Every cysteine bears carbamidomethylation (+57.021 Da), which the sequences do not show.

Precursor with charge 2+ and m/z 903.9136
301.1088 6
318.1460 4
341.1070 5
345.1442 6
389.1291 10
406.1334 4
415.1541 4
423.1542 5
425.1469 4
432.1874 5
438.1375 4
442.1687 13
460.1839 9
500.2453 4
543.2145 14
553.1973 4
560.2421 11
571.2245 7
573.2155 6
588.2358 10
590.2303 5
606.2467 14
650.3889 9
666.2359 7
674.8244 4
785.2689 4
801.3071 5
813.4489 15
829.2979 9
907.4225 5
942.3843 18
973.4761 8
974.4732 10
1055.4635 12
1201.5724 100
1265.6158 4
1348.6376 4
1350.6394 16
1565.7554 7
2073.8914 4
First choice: DQGGTFPMCYNYLIK - probable, 90%
PTMs: only the fixed ones
Calculated mass: 1805.8117 Da
Matched intensity: 51%
Protein match: Mucin-2 (Muc5b, E9Q5I3)
Residues: 1942-1956
Species: Mus musculus
Precursor neutral mass: 1805.813 Da
Fragment assignments:
650.3889,y5
813.4489,y6 +Y
973.4761,y7 +C
1201.5724,y9 +PM
1348.6376,y10 +F
674.8244,y10^2
301.1088,b3 +DQG
606.2467,b6 +GTF
341.1070,b4-NH3
588.2358,b6-H2O
389.1291,int PMC
666.2359,int PMCYN
829.2979,int PMCYNY

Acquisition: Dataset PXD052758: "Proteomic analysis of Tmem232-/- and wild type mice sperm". Sample origin: Mus musculus. Recorded for this sample: material: sperm from caudal epididymis; time: 8 weeks old; multiplexed genotypes: Tmem232 knockout and wild type. The digest was prepared with trypsin. These spectra were measured on timsTOF Pro. Note that fragments of known charge are reported as if singly charged.